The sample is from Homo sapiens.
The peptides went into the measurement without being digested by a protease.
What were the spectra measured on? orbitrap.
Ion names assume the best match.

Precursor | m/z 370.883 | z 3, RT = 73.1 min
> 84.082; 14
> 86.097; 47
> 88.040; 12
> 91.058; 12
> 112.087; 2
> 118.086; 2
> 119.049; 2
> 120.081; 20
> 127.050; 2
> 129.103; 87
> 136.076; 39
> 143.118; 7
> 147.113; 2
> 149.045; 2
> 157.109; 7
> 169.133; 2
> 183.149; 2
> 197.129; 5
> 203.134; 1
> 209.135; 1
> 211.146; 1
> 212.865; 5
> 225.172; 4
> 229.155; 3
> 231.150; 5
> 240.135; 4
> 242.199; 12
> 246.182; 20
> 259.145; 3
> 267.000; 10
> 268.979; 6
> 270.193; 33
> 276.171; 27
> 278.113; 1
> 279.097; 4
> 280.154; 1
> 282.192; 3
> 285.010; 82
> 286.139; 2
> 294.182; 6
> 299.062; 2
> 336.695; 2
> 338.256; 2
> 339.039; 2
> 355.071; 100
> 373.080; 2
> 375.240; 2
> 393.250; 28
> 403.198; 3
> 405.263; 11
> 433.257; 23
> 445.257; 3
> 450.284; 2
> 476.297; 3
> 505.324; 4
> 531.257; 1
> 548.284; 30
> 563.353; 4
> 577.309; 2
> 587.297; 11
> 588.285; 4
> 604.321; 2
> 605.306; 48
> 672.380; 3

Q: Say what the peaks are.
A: 118.086: y1 | 246.182: y2 | 393.250: y3 | 197.129: y3 2+ | 563.353: y5 | 270.193: b2 | 433.257: b3 | 548.284: b4 | 605.306: b5 | 229.155: y2-NH3 | 375.240: y3-H2O | 531.257: b4-NH3 | 587.297: b5-H2O | 242.199: a2 | 405.263: a3 | 577.309: a5 | 276.171: FK internal | 279.097: YD internal | 286.139: DGL internal | 84.082: immonium K-NH3 | 86.097: immonium L/I | 88.040: immonium D | 112.087: immonium R-NH3 | 120.081: immonium F | 136.076: immonium Y

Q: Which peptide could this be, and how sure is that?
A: RLYDGLFKV (prob. 99%)

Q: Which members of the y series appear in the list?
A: y1, y2, y3 and y5.

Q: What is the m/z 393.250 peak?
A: m/z 393.250 is assigned as y3, that is, the last 3 residues (FKV), charge 1+.

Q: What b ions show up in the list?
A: b2, b3, b4 and b5.